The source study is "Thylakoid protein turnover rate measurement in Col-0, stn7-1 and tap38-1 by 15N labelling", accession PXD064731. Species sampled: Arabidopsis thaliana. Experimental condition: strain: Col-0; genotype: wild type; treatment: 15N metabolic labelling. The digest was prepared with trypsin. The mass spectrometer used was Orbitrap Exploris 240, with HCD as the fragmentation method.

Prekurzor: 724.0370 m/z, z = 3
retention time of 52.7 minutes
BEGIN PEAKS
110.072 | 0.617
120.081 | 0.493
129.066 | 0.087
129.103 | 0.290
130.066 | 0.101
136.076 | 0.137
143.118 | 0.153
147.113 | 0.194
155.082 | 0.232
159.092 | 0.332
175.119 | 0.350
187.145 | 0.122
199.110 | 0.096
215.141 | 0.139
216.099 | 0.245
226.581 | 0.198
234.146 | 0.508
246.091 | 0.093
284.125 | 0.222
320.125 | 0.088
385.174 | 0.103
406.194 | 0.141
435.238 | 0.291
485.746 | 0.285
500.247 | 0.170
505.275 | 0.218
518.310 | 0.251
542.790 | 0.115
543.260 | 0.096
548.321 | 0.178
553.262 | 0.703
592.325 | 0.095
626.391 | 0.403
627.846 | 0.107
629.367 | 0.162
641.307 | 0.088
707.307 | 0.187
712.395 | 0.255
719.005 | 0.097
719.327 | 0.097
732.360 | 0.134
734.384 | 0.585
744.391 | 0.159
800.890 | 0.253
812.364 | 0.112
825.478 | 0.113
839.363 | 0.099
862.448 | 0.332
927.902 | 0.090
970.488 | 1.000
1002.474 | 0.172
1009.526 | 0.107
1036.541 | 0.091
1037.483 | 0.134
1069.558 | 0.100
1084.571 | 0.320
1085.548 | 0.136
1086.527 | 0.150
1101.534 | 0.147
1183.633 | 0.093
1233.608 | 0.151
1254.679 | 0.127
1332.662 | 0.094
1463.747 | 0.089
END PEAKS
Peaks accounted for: y1 = 147.113; y6 = 629.367; y7 = 744.391; y9 = 970.488; y9²⁺ = 485.746; y10 = 1069.558; b8 = 1002.474; b9 = 1101.534; y1-H2O = 129.103; p²⁺ = 1085.548; immonium W = 159.092
Peptide: EKDVWVMNVVPEDGPNTLK [90%]
Modifications: none | Monoisotopic mass: 2169.0776 Da | Precursor neutral mass: 2169.089 Da | Order not shown by the fragments: E1-N8, P11-E12, G14-L18